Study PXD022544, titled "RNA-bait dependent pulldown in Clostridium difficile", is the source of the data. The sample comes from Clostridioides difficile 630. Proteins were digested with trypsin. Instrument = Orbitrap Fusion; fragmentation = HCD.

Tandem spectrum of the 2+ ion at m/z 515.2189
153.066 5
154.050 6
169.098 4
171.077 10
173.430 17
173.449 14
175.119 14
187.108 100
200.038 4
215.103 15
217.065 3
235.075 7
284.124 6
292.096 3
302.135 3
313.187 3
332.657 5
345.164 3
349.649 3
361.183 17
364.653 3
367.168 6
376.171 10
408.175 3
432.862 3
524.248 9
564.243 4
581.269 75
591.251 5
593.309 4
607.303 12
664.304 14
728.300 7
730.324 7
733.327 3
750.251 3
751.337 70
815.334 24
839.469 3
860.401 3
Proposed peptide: DVSM(+15.99)GYGER
Estimated probability: 99%
Chemical formula: C41H64N12O17S; Theoretical neutral mass: 1028.4233 Da; Precursor mass error: -0.1 ppm; Bonds covered: 6 of 8; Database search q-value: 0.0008; From protein: ABC-type transport system, ATP-binding protein (CD630_01700, Q18CQ9); Protein's organism: Clostridioides difficile; Order not fixed by the main ion series: D1-V2, G7-E8
Peak annotations:
175.119: y1
361.183: y3
524.248: y4
581.269: y5
728.300: y6
364.653: y6++
815.334: y7
408.175: y7++
215.103: b2
302.135: b3
564.243: y5-NH3
664.304: y6-CH4SO
332.657: y6-CH4SO++
751.337: y7-CH4SO
376.171: y7-CH4SO++
284.124: b3-H2O
187.108: a2
217.065: SM(+15.99)-H2O internal
235.075: SM(+15.99) internal
292.096: SM(+15.99)G internal